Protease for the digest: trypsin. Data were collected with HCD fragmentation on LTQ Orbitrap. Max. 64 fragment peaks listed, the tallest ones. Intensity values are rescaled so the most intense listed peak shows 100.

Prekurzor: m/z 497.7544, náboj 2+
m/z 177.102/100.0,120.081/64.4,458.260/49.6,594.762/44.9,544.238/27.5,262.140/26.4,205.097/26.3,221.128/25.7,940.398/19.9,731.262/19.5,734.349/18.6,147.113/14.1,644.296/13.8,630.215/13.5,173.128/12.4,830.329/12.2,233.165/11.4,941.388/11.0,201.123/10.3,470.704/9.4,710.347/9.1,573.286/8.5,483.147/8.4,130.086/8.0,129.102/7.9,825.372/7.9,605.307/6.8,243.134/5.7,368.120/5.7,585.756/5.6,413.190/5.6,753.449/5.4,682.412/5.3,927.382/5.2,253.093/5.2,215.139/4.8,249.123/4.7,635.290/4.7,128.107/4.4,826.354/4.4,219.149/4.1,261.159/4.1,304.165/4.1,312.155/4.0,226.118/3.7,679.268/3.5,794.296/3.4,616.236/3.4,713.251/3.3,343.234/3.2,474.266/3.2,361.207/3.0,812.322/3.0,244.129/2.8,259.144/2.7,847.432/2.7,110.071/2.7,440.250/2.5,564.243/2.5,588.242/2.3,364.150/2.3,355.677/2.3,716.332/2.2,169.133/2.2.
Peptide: FLEMAVER (confidence 99%)
PTMs: none | Molecular formula: C44H71N11O13S | Calculated mass: 993.4954 Da | Mass error: -1.1 ppm | Order not fixed by the main ion series: A5-V6, E7-R8
Peak identities: 120.081 immonium F, 233.165 a2, 261.159 b2, 304.165 y2, 474.266 y4, 605.307 y5, 716.332 y6-H2O, 734.349 y6, 847.432 y7